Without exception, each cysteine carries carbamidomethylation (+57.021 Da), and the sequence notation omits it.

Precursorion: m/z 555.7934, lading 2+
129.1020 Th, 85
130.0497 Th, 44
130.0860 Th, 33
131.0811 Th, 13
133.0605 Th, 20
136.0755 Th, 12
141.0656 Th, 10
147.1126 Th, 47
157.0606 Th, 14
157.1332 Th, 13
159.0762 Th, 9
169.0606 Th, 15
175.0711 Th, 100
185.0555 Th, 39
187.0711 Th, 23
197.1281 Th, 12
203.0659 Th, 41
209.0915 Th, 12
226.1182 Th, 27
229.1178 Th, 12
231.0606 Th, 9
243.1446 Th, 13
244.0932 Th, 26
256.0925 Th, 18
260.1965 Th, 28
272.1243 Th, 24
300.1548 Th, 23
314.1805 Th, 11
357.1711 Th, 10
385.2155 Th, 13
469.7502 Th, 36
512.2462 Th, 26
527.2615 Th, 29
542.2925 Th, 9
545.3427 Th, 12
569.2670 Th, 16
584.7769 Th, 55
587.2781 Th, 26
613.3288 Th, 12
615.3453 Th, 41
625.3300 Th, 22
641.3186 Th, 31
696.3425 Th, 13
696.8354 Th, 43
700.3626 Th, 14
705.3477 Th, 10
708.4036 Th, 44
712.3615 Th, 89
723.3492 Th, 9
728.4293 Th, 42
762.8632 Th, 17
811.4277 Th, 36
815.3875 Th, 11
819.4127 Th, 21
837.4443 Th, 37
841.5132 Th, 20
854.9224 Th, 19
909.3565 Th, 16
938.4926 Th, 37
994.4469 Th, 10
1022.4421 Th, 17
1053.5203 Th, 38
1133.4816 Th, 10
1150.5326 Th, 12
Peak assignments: 136.0755 is imm(Y) | 159.0762 is a2 | 169.0606 is b2-H2O | 187.0711 is b2 | 300.1548 is b3 | 512.2462 is y4 | 625.3300 is y5 | 712.3615 is y6 | 811.4277 is y7
Putative peptide: EGLVSISSYR (secure, 99%)
Calculated monoisotopic mass: 1109.5717 Da; Mass error: +0.5 ppm; Explained intensity: 16%; Bonds covered: 5 of 9; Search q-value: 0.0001; Neutral mass: 1109.572 Da

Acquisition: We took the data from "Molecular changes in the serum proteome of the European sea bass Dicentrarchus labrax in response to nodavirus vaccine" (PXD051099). Biological source: Dicentrarchus labrax. Serum proteins run briefly into SDS-PAGE, excised as a single band, trypsin digested; peptides separated by reverse-phase nanoLC (Vanquish Neo) and analysed label-free on an Orbitrap Exploris 480. Experimental condition: material: blood serum. The proteins underwent trypsin digestion. The mass spectrometer used for acquisition was Orbitrap Exploris 480.